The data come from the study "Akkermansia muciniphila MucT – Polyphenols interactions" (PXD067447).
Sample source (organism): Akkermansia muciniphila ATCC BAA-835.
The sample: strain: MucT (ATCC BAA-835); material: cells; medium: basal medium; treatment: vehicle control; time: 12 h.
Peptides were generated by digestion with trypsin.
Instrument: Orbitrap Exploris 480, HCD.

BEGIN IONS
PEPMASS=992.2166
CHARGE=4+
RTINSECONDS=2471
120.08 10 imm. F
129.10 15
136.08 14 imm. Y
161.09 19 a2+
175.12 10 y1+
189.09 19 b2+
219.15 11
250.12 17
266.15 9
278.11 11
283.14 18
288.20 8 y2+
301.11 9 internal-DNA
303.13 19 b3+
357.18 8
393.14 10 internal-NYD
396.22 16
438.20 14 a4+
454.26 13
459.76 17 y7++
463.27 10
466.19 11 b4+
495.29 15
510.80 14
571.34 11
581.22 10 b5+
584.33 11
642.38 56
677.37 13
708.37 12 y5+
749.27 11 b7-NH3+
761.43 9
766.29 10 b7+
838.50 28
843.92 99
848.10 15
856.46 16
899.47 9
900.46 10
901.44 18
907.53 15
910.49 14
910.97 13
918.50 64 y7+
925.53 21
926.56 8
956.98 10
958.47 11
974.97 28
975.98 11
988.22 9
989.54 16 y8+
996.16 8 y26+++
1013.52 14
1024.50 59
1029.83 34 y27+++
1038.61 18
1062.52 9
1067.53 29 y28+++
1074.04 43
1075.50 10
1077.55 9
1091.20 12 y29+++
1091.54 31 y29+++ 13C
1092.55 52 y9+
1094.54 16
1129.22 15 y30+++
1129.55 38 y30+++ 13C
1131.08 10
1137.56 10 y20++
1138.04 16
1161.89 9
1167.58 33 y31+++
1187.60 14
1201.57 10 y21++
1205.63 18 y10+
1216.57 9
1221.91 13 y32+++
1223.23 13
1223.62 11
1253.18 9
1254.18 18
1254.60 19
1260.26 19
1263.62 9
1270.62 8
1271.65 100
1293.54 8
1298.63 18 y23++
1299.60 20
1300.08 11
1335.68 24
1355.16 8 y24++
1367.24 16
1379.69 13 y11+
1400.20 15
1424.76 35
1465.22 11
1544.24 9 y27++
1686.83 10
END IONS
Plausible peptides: {"TSNYDNAITNYLGHQSAESTKGSFC(pam)ICAPLYQELR": "70%"}